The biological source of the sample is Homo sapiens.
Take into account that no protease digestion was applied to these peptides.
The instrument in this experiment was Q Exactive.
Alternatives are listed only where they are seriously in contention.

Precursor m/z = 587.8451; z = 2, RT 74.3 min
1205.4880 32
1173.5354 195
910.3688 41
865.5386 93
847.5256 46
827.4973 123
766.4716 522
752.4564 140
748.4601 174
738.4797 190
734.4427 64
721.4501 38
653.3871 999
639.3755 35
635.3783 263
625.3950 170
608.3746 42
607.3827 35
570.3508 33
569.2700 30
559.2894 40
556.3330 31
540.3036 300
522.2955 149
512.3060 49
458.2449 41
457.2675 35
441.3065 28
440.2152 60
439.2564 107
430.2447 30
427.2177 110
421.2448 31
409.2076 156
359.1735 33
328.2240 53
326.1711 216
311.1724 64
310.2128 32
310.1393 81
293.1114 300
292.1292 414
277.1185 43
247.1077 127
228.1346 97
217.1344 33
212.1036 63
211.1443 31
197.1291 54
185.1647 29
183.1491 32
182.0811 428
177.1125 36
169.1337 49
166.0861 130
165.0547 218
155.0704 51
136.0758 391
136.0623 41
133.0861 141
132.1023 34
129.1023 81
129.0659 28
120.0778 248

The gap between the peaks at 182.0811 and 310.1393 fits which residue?
They sit 128.0582 apart, and that matches glutamine (Q) (residue mass 128.0586).

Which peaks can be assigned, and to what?
136.0758 → immonium Y
169.1337 → internal PV-CO
182.0811 → y1+
183.1491 → a2+
197.1291 → internal PV
211.1443 → b2+
228.1346 → internal VQ
292.1292 → y2-H2O+
293.1114 → y2-NH3+
310.1393 → y2+
310.2128 → b3+
326.1711 → internal PVE
328.2240 → internal TLL
409.2076 → y3+
421.2448 → b4-H2O+
427.2177 → internal PVET
439.2564 → b4+
457.2675 → internal ETLL
512.3060 → a5+
522.2955 → y4+
540.3036 → b5+
625.3950 → a6+
635.3783 → y5+
653.3871 → b6+
738.4797 → a7+
748.4601 → b7-H2O+
766.4716 → b7+
847.5256 → b8-H2O+
865.5386 → b8+

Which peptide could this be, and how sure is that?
{"LPVETLLVQY": "99%"}

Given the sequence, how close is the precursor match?
The expected m/z is 587.8395, making the error +9.5 ppm.

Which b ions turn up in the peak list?
b2, b3, b4, b5, b6, b7 and b8.

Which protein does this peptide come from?
Proteasome adapter and scaffold protein ECM29 (ECPAS, Q5VYK3), residues 77 to 86.

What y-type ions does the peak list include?
y1, y2, y3, y4 and y5.